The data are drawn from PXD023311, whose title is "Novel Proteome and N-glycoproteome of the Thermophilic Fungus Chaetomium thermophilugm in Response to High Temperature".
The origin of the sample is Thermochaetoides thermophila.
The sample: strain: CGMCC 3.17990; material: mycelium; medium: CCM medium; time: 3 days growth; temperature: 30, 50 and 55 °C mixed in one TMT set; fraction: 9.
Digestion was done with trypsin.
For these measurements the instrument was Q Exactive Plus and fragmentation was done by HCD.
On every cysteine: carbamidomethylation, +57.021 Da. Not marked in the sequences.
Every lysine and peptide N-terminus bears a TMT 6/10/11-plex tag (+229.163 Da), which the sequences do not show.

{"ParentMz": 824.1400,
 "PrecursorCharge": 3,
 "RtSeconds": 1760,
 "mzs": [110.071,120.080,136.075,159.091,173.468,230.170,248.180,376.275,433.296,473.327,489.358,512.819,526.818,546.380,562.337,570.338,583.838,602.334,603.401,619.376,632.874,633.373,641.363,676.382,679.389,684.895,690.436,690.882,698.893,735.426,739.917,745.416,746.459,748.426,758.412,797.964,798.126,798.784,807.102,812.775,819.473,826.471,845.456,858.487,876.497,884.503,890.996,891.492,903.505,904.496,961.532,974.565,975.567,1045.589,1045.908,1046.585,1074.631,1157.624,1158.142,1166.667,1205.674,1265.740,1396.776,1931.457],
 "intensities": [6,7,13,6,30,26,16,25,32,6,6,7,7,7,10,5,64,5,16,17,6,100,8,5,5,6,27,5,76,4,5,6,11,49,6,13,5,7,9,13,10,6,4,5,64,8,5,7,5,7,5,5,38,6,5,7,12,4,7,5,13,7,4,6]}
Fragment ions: 120.08 = immonium F; 230.17 = cleaved tag; 376.28 = y1; 433.30 = y2; 526.82 = b5^2; 546.38 = y3; 583.84 = b6^2; 603.40 = y4; 633.37 = b7^2; 690.44 = y5; 698.89 = b8^2; 739.92 = b9-NH3^2; 748.43 = b9^2; 797.96 = b10^2; 819.47 = y6; 826.47 = b11^2; 858.49 = y7-H2O; 876.50 = y7; 891.00 = b12^2; 891.49 = b12^2 isotope; 975.57 = y8; 1074.63 = y9; 1166.67 = b6; 1205.67 = y10; 1265.74 = b7; 1396.78 = b8
Rank 1: KGFNFNVMVVGESGLGK - near certain, 99%
Theoretical neutral mass: 2469.4022 Da; Precursor mass error: -1.6 ppm; Bond coverage: 12 of 16; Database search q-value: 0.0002; Source protein: Septin-like protein (CTHT_0032480, G0S572); Position in protein: 204-220; Measured neutral mass: 2469.398 Da; Order taken from the database: K1-F5